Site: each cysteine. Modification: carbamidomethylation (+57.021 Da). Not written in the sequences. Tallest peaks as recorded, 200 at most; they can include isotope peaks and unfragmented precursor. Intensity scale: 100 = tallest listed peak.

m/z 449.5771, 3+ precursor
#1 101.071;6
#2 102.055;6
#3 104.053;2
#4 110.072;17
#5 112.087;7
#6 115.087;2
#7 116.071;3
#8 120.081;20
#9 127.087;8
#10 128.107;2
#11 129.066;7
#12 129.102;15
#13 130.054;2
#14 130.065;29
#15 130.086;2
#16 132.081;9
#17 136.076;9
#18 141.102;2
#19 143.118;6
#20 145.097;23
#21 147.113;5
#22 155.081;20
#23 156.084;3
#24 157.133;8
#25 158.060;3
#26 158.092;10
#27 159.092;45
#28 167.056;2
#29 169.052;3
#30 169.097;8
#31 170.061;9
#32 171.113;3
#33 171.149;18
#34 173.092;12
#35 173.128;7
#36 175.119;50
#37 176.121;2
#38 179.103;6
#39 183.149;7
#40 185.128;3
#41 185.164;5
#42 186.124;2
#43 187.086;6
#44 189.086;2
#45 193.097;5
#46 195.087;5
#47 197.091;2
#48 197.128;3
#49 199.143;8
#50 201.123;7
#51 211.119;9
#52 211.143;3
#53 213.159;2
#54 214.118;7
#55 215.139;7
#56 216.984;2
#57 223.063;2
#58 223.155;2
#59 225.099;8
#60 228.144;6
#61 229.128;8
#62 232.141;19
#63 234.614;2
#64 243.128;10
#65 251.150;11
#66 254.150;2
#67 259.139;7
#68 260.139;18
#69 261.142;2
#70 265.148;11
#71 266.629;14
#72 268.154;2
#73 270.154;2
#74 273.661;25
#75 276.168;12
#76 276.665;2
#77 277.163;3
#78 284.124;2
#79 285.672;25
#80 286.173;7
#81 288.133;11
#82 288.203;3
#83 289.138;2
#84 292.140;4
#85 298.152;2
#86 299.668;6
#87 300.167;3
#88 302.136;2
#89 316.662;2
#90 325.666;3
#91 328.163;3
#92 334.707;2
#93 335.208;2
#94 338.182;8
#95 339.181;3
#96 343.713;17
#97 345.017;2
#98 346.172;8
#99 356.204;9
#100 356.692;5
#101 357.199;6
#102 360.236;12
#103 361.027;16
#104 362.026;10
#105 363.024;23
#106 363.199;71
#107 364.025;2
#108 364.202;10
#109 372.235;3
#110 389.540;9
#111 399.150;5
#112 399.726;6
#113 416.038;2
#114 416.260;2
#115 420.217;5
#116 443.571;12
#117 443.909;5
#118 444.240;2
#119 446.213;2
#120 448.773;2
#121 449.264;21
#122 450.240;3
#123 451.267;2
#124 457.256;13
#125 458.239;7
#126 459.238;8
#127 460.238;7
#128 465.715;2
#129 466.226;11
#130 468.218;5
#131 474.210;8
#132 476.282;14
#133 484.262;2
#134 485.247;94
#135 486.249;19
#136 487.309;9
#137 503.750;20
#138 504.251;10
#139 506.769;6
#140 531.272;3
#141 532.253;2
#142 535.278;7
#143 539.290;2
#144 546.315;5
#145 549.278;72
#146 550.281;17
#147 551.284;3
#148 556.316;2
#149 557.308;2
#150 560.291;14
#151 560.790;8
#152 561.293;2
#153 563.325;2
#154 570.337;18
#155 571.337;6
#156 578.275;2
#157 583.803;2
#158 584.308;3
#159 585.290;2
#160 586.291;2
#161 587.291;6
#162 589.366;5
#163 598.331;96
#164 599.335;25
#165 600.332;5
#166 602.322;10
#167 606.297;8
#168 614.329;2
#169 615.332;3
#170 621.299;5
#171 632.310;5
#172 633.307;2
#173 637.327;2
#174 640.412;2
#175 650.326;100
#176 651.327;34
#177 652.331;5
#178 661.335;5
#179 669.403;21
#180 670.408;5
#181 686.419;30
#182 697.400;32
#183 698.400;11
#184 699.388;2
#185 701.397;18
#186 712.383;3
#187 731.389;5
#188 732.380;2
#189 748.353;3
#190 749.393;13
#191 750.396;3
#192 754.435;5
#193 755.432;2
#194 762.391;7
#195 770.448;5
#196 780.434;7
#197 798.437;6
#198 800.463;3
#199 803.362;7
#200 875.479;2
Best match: ARQELVTWSTR, 0.99
Chemical formula: C58H95N19O18
Monoisotopic mass: 1345.7102 Da
Precursor mass error: -0.6 ppm
Intensity explained: 52%
Bond coverage: 9 of 10
Peak labels:
650.326: y5
598.331: b5
485.247: b4
549.278: y4
363.199: y3
175.119: y1
159.092: imm. W
651.327: y5 M+1
697.400: b6
599.335: b5 M+1
669.403: a6
486.249: b4 M+1
570.337: a5
260.139: TW-CO internal
550.281: y4 M+1
560.291: y9^2+
266.629: y4-NH3^2+
749.393: y6
443.571: precursor-H2O^3+
276.168: y2
288.133: TW internal
698.400: b6 M+1
364.202: y3 M+1
158.092: y1-NH3
243.128: b4^2+
356.204: b3
211.119: b2-NH3
560.790: y9^2+ M+1
346.172: y3-NH3
201.123: VT internal
112.087: imm. R-NH3
259.139: y2-NH3
173.128: VT-CO internal
780.434: b7-H2O
228.144: b2
399.726: b7^2+
102.055: imm. E
299.668: b5^2+
101.071: imm. Q
571.337: a5 M+1
632.310: y5-H2O
670.408: a6 M+1
652.331: y5 M+2
185.164: LV-CO internal
468.218: b4-NH3
731.389: y6-H2O
443.909: precursor-H2O^3+ M+1
325.666: y5^2+
750.396: y6 M+1
551.284: y4 M+2
531.272: y4-H2O
300.167: b5^2+ M+1
316.662: y5-H2O^2+
189.086: ST internal
561.293: y9^2+ M+2
444.240: precursor-H2O^3+ M+2
234.614: b4-NH3^2+
532.253: y4-NH3
261.142: TW-CO internal M+1
213.159: LV internal
289.138: TW internal M+1
176.121: y1 M+1

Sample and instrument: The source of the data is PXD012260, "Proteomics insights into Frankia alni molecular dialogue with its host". Sample source (organism): Frankia alni ACN14a. Conditions of this sample: strain: ACN14a. Digestion protease: trypsin. The experiment used Q Exactive as its mass spectrometer.